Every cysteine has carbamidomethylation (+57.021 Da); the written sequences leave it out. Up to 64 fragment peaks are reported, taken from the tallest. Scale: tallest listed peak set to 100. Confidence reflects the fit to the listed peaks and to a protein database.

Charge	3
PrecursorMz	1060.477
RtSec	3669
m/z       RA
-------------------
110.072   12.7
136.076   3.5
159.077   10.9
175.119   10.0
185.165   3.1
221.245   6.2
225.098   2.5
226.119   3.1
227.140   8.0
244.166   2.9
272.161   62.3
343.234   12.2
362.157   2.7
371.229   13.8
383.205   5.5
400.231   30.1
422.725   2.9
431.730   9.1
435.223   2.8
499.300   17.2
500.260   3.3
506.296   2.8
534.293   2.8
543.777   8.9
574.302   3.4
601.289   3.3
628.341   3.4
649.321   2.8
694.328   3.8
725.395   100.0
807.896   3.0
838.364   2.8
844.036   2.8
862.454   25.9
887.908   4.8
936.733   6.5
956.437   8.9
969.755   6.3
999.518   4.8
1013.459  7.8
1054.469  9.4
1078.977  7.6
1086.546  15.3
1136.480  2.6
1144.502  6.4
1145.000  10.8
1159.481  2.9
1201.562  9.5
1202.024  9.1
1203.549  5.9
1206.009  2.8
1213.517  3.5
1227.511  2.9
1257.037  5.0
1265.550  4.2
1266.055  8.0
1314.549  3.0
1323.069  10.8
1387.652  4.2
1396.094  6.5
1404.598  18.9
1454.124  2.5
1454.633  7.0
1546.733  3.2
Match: TGLVYDQNMMNHCNLWDSHHPEVPQR with an M+1 precursor, very likely
Elemental formula: C135H200N42O42S3
Calculated monoisotopic mass: 3177.3967 Da
Intensity explained: 89%
Protein match: Protein deacetylase HDAC6 (HDAC6, Q9UBN7)
Protein positions: 481-506
Protein's organism: Homo sapiens
Measured neutral mass: 3178.409 Da (M+1 peak)
Residues whose order the peaks leave open: T1-G2, Q7-N8, N14-L15, P24-Q25
Peak labels: 110.072 immonium H, 136.076 immonium Y, 159.077 b2, 175.119 y1, 225.098 internal SH, 226.119 internal PQ, 244.166 a3, 272.161 b3, 343.234 a4, 362.157 internal SHH, 371.229 b4, 383.205 y3-17, 400.231 y3, 422.725 y7-18(2+), 431.730 y7(2+), 499.300 y4, 500.260 y8(2+), 506.296 a5, 534.293 b5, 543.777 y9(2+), 601.289 y10(2+), 628.341 y5, 649.321 b6, 694.328 y11(2+), 725.395 y6, 807.896 y13(2+), 862.454 y7, 887.908 y14(2+), 956.437 y15(2+), 969.755 y23(3+), 999.518 y8, 1013.459 y16(2+), 1054.469 prec-17(3+), 1078.977 y17(2+), 1086.546 y9, 1136.480 b10-17, 1144.502 y18(2+), 1145.000 y18(2+) iso1, 1201.562 y10, 1227.511 b20(2+), 1257.037 y20-17(2+), 1265.550 y20(2+), 1266.055 y20(2+) iso1, 1314.549 y21-17(2+), 1323.069 y21(2+), 1387.652 y11, 1396.094 y22-17(2+), 1404.598 b12, 1454.124 y23(2+), 1454.633 y23(2+) iso1

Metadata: The analysed material came from Homo sapiens. enzyme=trypsin. The peptide ions were fragmented by HCD.